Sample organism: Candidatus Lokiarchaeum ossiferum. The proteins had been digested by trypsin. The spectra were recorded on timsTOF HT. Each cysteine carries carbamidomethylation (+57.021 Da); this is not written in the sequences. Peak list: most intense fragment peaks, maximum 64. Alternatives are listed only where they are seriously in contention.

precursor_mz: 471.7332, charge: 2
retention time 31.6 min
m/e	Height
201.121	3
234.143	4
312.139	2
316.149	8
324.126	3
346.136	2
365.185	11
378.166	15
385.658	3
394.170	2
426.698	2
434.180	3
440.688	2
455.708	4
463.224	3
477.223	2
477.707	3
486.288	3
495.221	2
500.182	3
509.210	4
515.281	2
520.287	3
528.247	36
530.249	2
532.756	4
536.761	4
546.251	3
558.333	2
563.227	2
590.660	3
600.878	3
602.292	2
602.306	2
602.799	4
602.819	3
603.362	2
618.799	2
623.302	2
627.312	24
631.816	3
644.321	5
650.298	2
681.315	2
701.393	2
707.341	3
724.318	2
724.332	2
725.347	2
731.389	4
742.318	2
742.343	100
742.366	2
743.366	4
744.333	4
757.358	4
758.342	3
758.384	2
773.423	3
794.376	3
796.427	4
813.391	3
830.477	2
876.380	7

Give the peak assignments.
y(2) at 234.143; y(3) at 365.185; y(4) at 528.247; y(5) at 627.312; y(6) at 742.343; b(2) at 201.121; b(3) at 316.149; y(6)-H2O at 724.332; p-NH3(2+) at 463.224; internal DVY at 378.166

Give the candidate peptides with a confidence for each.
- SLDVYMSK: 99%